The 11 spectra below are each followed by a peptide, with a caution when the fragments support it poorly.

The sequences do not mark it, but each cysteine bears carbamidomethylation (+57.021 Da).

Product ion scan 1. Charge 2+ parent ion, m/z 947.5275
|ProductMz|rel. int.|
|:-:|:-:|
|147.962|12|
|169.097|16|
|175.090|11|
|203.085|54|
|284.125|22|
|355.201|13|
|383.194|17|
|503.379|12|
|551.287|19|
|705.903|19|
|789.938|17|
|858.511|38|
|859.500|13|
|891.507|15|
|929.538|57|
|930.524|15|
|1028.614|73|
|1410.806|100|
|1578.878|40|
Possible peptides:
  MALPAPADVVAAVSAVLGNK | high, 90%
Monoisotopic mass: 1893.0394 Da | Mass error: +0.6 ppm | Cleavages seen: 6 of 19 | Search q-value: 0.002 | Order taken from the database: M1-A2, P4-A5, P6-V9, A12-K20
Matched peaks:
858.511  y9
929.538  y10
1028.614  y11
1410.806  y15
705.903  y15++
1578.878  y17
789.938  y17++
203.085  b2
175.090  a2
169.097  PA internal
284.125  PAD internal
383.194  PADV internal
551.287  PAPADV internal

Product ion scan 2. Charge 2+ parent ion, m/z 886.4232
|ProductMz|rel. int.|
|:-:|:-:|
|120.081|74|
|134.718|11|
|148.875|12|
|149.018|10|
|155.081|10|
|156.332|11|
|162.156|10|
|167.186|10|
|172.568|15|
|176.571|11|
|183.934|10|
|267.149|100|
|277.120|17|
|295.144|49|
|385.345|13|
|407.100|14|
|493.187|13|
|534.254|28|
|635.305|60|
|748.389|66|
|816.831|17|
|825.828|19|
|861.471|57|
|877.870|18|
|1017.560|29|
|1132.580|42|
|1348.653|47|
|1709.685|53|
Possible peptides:
  FFESEN[Deamidated]GVILTSGNEK | high, 90%
Monoisotopic mass: 1770.8312 Da | Mass error: +0.4 ppm | Cleavages seen: 8 of 15 | Order taken from the database: S4-E5, G7-V8, S12-K16
Matched peaks:
534.254  y5
635.305  y6
748.389  y7
861.471  y8
1017.560  y10
1132.580  y11
1348.653  y13
295.144  b2
267.149  a2
277.120  FE internal
120.081  imm(F)

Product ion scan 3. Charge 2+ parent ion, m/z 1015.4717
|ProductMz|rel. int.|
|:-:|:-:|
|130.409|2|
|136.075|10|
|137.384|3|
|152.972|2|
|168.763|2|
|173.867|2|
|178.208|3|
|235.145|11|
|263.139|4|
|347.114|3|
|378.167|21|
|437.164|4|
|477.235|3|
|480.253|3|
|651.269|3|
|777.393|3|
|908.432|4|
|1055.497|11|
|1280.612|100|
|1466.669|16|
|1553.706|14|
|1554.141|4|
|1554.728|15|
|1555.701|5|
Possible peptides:
  YVDVSGEPQFMETMQLR | high, 95%
Monoisotopic mass: 2028.9285 Da | Mass error: +0.2 ppm | Cleavages seen: 8 of 16 | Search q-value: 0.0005 | Order taken from the database: Y1-V2, G6-E7, P8-Q9, E12-R17
Matched peaks:
777.393  y6
908.432  y7
1055.497  y8
1280.612  y10
1466.669  y12
1553.706  y13
263.139  b2
378.167  b3
477.235  b4
235.145  a2
136.075  imm(Y)

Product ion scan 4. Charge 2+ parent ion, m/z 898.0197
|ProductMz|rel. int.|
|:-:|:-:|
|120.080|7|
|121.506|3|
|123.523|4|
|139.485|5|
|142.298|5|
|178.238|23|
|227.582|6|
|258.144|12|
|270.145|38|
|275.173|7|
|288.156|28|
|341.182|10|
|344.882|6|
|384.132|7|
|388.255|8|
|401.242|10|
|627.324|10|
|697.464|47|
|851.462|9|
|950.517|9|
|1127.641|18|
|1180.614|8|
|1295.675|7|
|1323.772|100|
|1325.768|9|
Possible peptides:
  SSILAPVNSTQPIVIQK | high, 90%
Monoisotopic mass: 1794.0251 Da | Mass error: -0.1 ppm | Cleavages seen: 7 of 16 | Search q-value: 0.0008 | Order taken from the database: S1-I3, P6-V7, N8-Q11, P12-V14, Q16-K17
Matched peaks:
275.173  y2
388.255  y3
697.464  y6
1127.641  y10
1323.772  y12
288.156  b3
401.242  b4
258.144  y2-NH3
270.145  b3-H2O
851.462  b9-H2O

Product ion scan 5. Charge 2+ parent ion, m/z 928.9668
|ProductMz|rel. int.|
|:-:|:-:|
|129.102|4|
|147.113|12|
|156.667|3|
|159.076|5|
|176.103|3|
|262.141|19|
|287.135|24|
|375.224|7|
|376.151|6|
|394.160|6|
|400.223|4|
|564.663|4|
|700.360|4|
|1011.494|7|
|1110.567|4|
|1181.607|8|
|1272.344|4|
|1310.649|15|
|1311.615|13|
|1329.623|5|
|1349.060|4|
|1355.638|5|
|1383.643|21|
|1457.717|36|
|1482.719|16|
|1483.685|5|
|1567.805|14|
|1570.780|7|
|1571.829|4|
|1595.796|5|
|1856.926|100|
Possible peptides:
  SAQIFEAVGLSEEVIDK, carrying a sodium ion in place of a proton (+21.982 Da) at an undetermined site | high, 90%
Matched peaks:
147.113  y1
262.141  y2
375.224  y3
1011.494  y9
1110.567  y10
1181.607  y11
1310.649  y12
1457.717  y13
159.076  b2
287.135  b3
400.223  b4
1383.643  b13
1482.719  b14
1595.796  b15
129.102  y1-H2O
1567.805  a15
1856.926  parent

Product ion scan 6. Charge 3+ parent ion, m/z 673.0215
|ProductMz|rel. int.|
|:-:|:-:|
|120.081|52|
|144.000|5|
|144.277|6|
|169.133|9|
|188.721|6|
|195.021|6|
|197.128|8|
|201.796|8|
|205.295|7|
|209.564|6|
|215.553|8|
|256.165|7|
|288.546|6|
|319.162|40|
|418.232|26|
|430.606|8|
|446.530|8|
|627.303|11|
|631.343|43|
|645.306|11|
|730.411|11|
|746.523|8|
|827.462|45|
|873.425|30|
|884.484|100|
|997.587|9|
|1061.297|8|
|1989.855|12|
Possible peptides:
  TTVEDVLDFLGPVNVVN[Deamidated]GK | high, 95%
Monoisotopic mass: 2016.0415 Da | Mass error: +0.6 ppm | Cleavages seen: 9 of 18 | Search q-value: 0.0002 | Order taken from the database: T1-V6, L7-D8, N14-V15, N17-K19
Matched peaks:
319.162  y3
418.232  y4
631.343  y6
730.411  y7
827.462  y8
884.484  y9
997.587  y10
645.306  b6
873.425  b8
627.303  b6-H2O
169.133  PV-CO internal
197.128  PV internal
120.081  imm(F)

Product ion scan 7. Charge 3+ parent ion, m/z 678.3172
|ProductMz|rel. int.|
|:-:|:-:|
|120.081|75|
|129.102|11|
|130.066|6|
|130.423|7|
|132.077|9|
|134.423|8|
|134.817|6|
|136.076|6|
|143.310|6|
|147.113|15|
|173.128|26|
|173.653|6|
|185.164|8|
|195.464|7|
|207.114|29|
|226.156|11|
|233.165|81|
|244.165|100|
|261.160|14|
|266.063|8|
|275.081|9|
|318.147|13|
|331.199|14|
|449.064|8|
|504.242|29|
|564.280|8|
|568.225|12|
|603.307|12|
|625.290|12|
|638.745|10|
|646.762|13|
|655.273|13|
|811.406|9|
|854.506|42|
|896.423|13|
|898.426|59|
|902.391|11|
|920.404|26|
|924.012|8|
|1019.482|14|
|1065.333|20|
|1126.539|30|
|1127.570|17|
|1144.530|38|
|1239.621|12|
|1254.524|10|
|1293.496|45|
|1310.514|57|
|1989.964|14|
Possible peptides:
  FLNCEELDISSVEHDPK picked at isotope +1 | very high, 99%
Monoisotopic mass: 2030.9255 Da | Cleavages seen: 7 of 16 | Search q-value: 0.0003 | Order taken from the database: F1-L2, N3-E6, D8-I9, S10-V12, E13-D15
Matched peaks:
147.113  y1
244.165  y2
625.290  y5
898.426  y8
1126.539  y10
1239.621  y11
261.160  b2
129.102  y1-H2O
226.156  y2-H2O
233.165  a2
275.081  NC internal
120.081  imm(F)

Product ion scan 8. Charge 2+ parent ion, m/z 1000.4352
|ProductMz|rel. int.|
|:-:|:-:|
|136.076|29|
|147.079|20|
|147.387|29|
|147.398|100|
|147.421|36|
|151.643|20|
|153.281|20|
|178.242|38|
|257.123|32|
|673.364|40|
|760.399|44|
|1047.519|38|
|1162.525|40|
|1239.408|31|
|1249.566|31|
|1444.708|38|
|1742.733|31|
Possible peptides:
  QGAYDTNSDATDSPLSSNR picked at isotope +1 | high, 90%
Monoisotopic mass: 1997.8563 Da | Cleavages seen: 6 of 18 | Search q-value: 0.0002 | Order taken from the database: Q1-A3, Y4-N7, A10-D12, P14-R19
Matched peaks:
673.364  y6
760.399  y7
1047.519  y10
1162.525  y11
1249.566  y12
1742.733  y16
257.123  b3
136.076  imm(Y)

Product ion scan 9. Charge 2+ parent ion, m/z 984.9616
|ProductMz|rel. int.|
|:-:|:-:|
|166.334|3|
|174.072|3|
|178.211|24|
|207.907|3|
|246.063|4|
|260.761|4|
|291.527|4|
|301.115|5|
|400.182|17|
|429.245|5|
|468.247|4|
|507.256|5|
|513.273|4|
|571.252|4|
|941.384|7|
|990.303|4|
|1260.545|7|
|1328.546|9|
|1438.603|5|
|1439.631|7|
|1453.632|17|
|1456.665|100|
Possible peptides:
  VGDQLPVSDLYEDSPANK, carrying a sodium ion in place of a proton (+21.982 Da) at an undetermined site | low, 40%
Matched peaks:
429.245  y4
1260.545  y11
1456.665  y13
400.182  b4
513.273  b5
1453.632  b13
1439.631  y13-NH3
301.115  GDQ internal

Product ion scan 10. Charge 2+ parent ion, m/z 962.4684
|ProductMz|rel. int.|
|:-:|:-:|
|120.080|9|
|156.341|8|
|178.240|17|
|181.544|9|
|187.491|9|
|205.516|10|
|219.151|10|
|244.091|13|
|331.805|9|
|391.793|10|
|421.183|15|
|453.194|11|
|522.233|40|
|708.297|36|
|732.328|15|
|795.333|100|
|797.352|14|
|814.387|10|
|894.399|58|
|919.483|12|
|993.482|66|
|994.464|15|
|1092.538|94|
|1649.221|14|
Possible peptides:
  VFNENQVVVVSGETGCGK picked at isotope +1 | high, 90%
Monoisotopic mass: 1921.9204 Da | Cleavages seen: 8 of 17 | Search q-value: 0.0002 | Order taken from the database: V1-Q6, G12-E13, G15-K18
Matched peaks:
421.183  y4
522.233  y5
708.297  y7
795.333  y8
894.399  y9
993.482  y10
1092.538  y11
732.328  b6
814.387  b7-NH3
219.151  a2
244.091  NE internal
120.080  imm(F)

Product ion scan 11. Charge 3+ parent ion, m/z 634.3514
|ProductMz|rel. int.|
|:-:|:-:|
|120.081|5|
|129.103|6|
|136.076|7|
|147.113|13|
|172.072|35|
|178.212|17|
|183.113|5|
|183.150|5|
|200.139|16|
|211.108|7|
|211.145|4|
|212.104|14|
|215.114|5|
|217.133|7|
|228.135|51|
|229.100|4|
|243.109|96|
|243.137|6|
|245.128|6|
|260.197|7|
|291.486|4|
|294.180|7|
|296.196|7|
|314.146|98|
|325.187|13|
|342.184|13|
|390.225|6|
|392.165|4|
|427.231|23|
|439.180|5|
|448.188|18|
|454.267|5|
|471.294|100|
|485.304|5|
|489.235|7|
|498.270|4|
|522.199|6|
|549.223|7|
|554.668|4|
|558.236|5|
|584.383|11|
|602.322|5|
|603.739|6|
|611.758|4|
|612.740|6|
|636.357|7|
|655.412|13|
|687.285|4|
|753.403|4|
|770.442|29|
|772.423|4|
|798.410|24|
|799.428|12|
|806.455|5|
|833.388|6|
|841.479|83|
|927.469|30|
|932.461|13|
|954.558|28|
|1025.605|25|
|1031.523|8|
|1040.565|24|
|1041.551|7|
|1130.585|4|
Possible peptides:
  IPFLNGKVVVDDDDLLK picked at isotope +1 | moderate, 80%
  IPFLN[Deamidated]GKVVVDDDDLLK | very low, 20%
Matched peaks (first sequence):
147.113  y1
260.197  y2
833.388  y7
932.461  y8
1031.523  y9
1130.585  y10
211.145  b2
471.294  b4
770.442  b7
129.103  y1-H2O
183.150  a2
120.081  imm(F)

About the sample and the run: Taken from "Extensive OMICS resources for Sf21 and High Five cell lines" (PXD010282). The study's record names Spodoptera frugiperda and Trichoplusia ni. Proteolysis was carried out with trypsin. Fragment m/z values are singly charged equivalents where a charge could be assigned, and as recorded otherwise.